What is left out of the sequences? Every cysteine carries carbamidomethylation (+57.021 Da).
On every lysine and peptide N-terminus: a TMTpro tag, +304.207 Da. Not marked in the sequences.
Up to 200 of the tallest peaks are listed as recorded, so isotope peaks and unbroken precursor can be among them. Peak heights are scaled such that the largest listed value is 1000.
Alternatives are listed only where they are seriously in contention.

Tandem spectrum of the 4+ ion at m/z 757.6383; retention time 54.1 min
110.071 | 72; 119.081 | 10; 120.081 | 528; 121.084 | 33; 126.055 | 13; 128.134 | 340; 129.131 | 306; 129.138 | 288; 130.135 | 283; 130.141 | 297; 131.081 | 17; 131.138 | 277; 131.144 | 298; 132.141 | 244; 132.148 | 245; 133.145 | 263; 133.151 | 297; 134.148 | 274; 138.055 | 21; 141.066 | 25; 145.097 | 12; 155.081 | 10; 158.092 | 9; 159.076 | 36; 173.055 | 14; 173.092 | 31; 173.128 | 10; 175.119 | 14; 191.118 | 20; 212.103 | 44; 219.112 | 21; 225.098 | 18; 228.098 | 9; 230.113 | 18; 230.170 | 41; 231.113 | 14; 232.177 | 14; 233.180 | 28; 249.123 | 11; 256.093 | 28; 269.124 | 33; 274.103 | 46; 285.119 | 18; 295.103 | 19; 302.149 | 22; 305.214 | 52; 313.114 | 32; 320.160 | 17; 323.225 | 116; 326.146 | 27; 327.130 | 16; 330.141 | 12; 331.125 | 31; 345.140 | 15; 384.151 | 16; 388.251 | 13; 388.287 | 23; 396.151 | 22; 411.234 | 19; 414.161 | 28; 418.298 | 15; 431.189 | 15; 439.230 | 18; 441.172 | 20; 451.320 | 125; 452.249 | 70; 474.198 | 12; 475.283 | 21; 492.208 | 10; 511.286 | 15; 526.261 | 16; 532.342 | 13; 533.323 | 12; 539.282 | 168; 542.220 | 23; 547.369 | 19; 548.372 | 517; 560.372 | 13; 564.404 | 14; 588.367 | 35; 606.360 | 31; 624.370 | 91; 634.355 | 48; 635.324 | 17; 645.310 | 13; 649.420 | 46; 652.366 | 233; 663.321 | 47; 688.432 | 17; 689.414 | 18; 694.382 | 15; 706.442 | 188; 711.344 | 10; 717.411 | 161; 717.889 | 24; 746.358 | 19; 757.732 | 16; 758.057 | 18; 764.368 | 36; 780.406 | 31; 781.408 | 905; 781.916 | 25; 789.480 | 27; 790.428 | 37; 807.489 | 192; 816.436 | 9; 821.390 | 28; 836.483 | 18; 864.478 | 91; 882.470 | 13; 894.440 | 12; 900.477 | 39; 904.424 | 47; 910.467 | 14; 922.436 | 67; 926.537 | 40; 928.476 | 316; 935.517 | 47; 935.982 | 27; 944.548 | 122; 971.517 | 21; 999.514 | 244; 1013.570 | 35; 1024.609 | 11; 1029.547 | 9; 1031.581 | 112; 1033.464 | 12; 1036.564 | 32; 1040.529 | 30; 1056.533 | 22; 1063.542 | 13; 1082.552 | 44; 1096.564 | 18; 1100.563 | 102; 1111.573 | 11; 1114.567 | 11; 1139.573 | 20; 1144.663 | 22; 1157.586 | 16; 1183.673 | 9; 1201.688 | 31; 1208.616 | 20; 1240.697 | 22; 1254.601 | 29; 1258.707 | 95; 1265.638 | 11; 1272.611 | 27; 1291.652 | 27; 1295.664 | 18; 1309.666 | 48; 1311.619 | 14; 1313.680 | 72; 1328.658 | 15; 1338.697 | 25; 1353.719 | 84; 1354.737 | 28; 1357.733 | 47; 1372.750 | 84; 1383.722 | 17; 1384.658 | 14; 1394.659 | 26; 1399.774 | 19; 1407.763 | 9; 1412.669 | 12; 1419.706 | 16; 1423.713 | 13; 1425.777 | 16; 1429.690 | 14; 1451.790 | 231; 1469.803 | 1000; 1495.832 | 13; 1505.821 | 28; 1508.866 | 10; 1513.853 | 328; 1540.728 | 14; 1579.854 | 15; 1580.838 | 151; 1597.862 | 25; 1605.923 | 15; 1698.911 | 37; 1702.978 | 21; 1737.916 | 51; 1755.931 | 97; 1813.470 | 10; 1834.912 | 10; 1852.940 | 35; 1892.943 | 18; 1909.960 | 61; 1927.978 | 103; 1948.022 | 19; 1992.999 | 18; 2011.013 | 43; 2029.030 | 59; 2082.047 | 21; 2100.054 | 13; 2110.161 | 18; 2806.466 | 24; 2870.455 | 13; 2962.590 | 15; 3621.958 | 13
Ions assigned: 451.320: y1; 548.372: y2; 649.420: y3; 706.442: y4; 807.489: y5; 944.548: y6; 1031.581: y7; 1144.663: y8; 1201.688: y9; 1258.707: y10; 1372.750: y11; 1469.803: y12; 1597.862: y13; 1698.911: y14; 1755.931: y15; 935.982: y16 2+; 1927.978: y17; 2029.030: y18; 2100.054: y19; 452.249: b1; 539.282: b2; 652.366: b3; 781.408: b4; 928.476: b5; 999.514: b6; 1100.563: b7; 1157.586: b8; 1272.611: b9; 688.432: y4-H2O; 689.414: y4-NH3; 789.480: y5-H2O; 926.537: y6-H2O; 1013.570: y7-H2O; 1183.673: y9-H2O; 1240.697: y10-H2O; 1451.790: y12-H2O; 1579.854: y13-H2O; 1580.838: y13-NH3; 790.428: y13-H2O 2+; 1737.916: y15-H2O; 1852.940: y16-H2O; 1909.960: y17-H2O; 2011.013: y18-H2O; 2082.047: y19-H2O; 475.283: b2-CH4SO; 588.367: b3-CH4SO; 634.355: b3-H2O; 717.411: b4-CH4SO; 864.478: b5-CH4SO; 910.467: b5-H2O; 935.517: b6-CH4SO; 1036.564: b7-CH4SO; 1082.552: b7-H2O; 1139.573: b8-H2O; 1208.616: b9-CH4SO; 1254.601: b9-H2O; 1265.638: b10-CH4SO; 1311.619: b10-H2O; 1412.669: b11-H2O; 1540.728: b12-H2O; 511.286: a2; 624.370: a3; 900.477: a5; 971.517: a6; 131.081: int. TG-CO; 141.066: int. TG-H2O; 145.097: int. AT-CO; 155.081: int. AT-H2O; 159.076: int. TG; 173.055: int. GD; 173.092: int. AT; 191.118: int. FA-CO; 212.103: int. PN; 219.112: int. FA; 225.098: int. SH; 230.113: int. TQ; 256.093: int. TGD-H2O; 269.124: int. PNG; 274.103: int. TGD; 302.149: int. FAT-H2O; 320.160: int. FAT; 326.146: int. SHT; 331.125: int. TGDG; 345.140: int. ATGD; 439.230: int. LSHT; 526.261: int. PNGGLS; 110.071: Imm-H; 120.081: Imm-F; 305.214: tag ion; 128.134: reporter ion; 129.131: reporter ion; 129.138: reporter ion; 130.135: reporter ion; 130.141: reporter ion; 131.138: reporter ion; 131.144: reporter ion; 132.141: reporter ion; 132.148: reporter ion; 133.145: reporter ion; 133.151: reporter ion; 134.148: reporter ion; 121.084: Imm-F 13C
Call: M[Oxidation]SLEFATGDGTQPNGGLSHTGTPK [99%]
PTMs: oxidation on M1 | Error: -0.8 ppm | Backbone bonds with an ion: 23 of 23 | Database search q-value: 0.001 | From protein: Endophilin-A1 (Sh3gl2, O35179) | Protein positions: 261-284 | Taxon: Rattus norvegicus | Measured neutral mass: 3026.524 Da | Residues the ladder does not order: none

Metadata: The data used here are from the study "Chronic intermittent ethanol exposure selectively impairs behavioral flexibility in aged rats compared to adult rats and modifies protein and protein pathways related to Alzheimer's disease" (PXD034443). Organism(s): Rattus norvegicus. Conditions of this sample: material: hippocampus; time: aged (70 weeks old at start); tmt mix: ethanol gavage and water gavage rats; fraction: 24. Digestion enzyme: trypsin. Instrument: Q Exactive HF.